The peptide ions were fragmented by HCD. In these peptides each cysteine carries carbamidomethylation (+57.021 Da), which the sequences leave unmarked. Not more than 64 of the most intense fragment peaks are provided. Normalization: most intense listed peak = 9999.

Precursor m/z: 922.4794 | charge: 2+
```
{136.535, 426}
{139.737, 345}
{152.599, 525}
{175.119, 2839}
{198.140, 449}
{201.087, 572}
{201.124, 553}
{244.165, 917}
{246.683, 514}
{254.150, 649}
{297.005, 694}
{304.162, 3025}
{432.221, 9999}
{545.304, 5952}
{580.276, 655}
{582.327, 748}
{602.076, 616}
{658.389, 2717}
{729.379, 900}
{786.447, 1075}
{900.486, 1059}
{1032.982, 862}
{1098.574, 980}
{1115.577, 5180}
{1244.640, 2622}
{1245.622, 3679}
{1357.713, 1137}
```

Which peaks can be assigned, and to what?
175.119 y1
304.162 y2
432.221 y3
545.304 y4
658.389 y5
786.447 y6
900.486 y7
1115.577 y9
1357.713 y11
729.379 b7
254.150 b3-H2O
582.327 b6-H2O
244.165 a3
201.124 internal-SL

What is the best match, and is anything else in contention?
{"ASLSQLESQNQLLQER": "99%"}

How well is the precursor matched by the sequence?
Theoretical m/z = 922.4791, thus error = +0.4 ppm.

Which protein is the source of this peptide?
Cingulin (CGN, Q9P2M7), residues 1045 to 1060.

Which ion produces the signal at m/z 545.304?
The identity of the m/z 545.304 peak is y4: the last 4 residues (LQER), charge 1+.